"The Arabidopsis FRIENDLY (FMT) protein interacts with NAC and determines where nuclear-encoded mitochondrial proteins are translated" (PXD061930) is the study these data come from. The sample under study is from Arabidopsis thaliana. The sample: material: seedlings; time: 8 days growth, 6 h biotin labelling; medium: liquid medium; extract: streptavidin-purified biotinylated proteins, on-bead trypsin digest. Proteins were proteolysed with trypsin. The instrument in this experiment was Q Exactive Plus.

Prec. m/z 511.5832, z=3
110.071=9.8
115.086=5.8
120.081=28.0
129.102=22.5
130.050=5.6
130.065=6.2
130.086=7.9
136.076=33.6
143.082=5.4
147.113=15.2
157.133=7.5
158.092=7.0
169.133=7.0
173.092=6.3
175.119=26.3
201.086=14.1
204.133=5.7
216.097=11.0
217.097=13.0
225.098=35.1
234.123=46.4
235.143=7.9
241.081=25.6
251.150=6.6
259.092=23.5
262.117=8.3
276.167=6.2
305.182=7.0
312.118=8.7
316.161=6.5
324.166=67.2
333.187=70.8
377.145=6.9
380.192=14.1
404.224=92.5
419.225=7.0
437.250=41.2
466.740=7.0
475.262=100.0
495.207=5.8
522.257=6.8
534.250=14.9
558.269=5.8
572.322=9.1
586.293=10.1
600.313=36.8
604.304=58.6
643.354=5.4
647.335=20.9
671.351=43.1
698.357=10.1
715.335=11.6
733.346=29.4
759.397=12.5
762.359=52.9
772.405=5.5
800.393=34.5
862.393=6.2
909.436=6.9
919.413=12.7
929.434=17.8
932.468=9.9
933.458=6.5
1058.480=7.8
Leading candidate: SHVIYAEEEAAGTR
Estimated confidence: 99%
Molecular formula: C65H101N19O24
Mass error: +0.7 ppm
Explained intensity: 67%
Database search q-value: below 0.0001
Residues whose order the peaks leave open: S1-H2
Fragment annotation: y5 = 475.262 | y4 = 404.224 | y3 = 333.187 | b3 = 324.166 | y6 = 604.304 | b6 = 671.351 | b4 = 437.250 | b5 = 600.313 | b2 = 225.098 | b7 = 800.393 | immonium Y = 136.076 | y7 = 733.346 | y1 = 175.119 | EE-H2O internal = 241.081 | EE internal = 259.092 | b8 = 929.434 | AE internal = 201.086 | y7-H2O = 715.335 | y6-H2O = 586.293 | immonium H = 110.071 | a5 = 572.322 | b9 = 1058.480 | y1-NH3 = 158.092 | y3-NH3 = 316.161 | AE-CO internal = 173.092 | y2 = 276.167 | y8 = 862.393 | AA-CO internal = 115.086 | AA internal = 143.082 | a6 = 643.354
Further peaks fit a co-eluting peptide: NFDLDNTGK/2 at m/z 512.24, with y1 = 147.113 | y2 = 204.133 | b2 = 262.117 | y3 = 305.182 | b3 = 377.145 | y4 = 419.225 | y5 = 534.250 | y6 = 647.335 | y7 = 762.359 | y8 = 909.436